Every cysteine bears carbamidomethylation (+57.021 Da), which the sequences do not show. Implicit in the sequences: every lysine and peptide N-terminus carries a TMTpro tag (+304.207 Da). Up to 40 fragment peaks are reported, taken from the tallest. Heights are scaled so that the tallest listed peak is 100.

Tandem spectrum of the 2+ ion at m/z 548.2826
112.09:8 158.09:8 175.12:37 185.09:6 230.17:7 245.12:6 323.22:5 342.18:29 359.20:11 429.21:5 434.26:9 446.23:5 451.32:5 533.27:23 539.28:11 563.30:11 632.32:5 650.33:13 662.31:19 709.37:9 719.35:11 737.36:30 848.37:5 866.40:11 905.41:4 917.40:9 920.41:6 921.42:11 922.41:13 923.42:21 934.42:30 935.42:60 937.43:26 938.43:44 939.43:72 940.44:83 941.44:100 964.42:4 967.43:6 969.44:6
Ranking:
  EESSPSR | 99%
Precursor mass error: -2.0 ppm
Explained intensity: 32%
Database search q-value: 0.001
Protein match: Adenylyl cyclase-associated protein 2 (CAP2, P40123)
Position in protein: 254-260
Neutral mass: 1094.551 Da
Peak identities: 175.12 y1; 359.20 y3; 446.23 y4; 533.27 y5; 662.31 y6; 434.26 b1; 563.30 b2; 650.33 b3; 737.36 b4; 158.09 y1-NH3; 245.12 y2-NH3; 342.18 y3-NH3; 429.21 y4-NH3; 632.32 b3-H2O; 719.35 b4-H2O; 709.37 a4; 539.28 precursor-H2O^2+; 112.09 R-NH3 immonium

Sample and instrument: This sample is of Homo sapiens origin. The protein sample was treated with trypsin for digestion. These are HCD spectra acquired on Orbitrap Exploris 480.